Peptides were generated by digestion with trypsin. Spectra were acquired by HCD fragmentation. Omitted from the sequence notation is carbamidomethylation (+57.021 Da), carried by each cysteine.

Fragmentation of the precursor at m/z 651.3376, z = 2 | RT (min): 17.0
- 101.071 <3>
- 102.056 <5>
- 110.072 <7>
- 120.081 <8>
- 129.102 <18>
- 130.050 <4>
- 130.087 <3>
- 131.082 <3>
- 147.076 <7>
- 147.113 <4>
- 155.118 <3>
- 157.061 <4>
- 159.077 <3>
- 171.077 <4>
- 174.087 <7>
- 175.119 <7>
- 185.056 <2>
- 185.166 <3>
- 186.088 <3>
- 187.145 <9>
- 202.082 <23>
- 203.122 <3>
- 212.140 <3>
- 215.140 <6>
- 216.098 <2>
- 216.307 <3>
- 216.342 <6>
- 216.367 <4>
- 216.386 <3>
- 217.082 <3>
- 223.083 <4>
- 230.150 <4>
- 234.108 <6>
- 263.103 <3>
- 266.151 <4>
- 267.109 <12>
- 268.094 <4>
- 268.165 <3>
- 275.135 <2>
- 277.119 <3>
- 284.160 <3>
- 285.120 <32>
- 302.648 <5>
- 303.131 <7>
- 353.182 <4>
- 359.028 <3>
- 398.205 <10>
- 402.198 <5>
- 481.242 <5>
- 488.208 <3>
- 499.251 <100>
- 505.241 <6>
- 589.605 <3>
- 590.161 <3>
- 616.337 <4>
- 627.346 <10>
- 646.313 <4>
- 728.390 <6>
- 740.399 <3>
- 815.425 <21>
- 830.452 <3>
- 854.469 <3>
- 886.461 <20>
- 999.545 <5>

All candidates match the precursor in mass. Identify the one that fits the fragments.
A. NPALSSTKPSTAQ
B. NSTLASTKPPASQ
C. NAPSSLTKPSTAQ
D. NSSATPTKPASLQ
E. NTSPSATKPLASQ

Pick B, NSTLASTKPPASQ. A count of matched b and y ions gives 1 for A, 11 for B, 2 for C, 2 for D and 5 for E.

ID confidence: almost certain
Peak identities: y1 +Q (147.076) | y2 +S (234.108) | y4 +PA (402.198) | y5 +P (499.251) | y6 +K (627.346) | y7 +T (728.390) | y8 +S (815.425) | y9 +A (886.461) | y10 +L (999.545) | b2 +NS (202.082) | b3 +T (303.131) | y1-NH3 (130.050) | y2-H2O (216.098) | y2-NH3 (217.082) | y5-H2O (481.242) | b2-NH3 (185.056) | b3-H2O (285.120) | b4-H2O (398.205) | a2 (174.087) | a3 (275.135) | internal AS-CO (131.082) | internal AS (159.077) | internal TL-CO (187.145) | internal TK-H2O (212.140) | internal TL (215.140) | internal TK (230.150) | internal PPA (266.151) | internal PPAS (353.182) | Imm-Q (101.071)